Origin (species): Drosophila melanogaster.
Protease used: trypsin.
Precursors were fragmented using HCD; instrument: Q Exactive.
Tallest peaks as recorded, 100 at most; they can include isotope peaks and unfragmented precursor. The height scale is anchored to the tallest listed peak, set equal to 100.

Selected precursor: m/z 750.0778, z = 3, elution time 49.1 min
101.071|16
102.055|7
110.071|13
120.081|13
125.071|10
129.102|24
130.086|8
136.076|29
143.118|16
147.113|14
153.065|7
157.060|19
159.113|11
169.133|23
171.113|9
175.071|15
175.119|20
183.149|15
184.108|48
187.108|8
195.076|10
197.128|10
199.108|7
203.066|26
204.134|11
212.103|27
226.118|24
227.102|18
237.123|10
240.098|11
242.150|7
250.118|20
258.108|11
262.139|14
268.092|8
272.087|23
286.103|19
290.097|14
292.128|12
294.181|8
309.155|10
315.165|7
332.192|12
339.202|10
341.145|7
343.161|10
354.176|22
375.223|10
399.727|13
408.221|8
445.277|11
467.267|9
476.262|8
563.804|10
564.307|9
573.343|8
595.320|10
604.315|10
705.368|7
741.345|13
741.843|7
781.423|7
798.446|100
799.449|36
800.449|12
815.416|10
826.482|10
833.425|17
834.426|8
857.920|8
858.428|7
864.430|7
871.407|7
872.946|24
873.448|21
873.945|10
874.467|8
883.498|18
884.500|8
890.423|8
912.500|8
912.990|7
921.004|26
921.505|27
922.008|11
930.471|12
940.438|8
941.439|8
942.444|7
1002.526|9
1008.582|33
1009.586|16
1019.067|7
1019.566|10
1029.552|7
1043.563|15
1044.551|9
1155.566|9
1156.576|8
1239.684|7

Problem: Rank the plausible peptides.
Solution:
1. NPPVPQLHQTQPIPQQLQGK	confident, 99%

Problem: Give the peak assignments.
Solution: imm. Q (101.071); imm. H (110.071); y1-H2O (129.102); y1-NH3 (130.086); y1 (147.113); a2 (184.108); y2-NH3 (187.108); b2-NH3 (195.076); y2 (204.134); b2 (212.103); b3-NH3 (292.128); internal-PPV (294.181); b3 (309.155); y3-NH3 (315.165); y3 (332.192); internal-PQL (339.202); internal-PQQ (354.176); y7 2+ (399.727); b4 (408.221); y4 (445.277); internal-PQLH (476.262); internal-PQQLQ (595.320); internal-PQLHQT (705.368); y7-NH3 (781.423); y7 (798.446); y7 isotope (799.449); y7 2nd isotope (800.449); y16 2+ (921.004); y16 2+ isotope (921.505); y16 2+ 2nd isotope (922.008); y9 (1008.582); y9 isotope (1009.586); y18 2+ (1019.067); y18 2+ isotope (1019.566)

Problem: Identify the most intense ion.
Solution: It is y7 at m/z 798.446: the last 7 residues (PQQLQGK), charge 1+.

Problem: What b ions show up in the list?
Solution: b2, b3 and b4.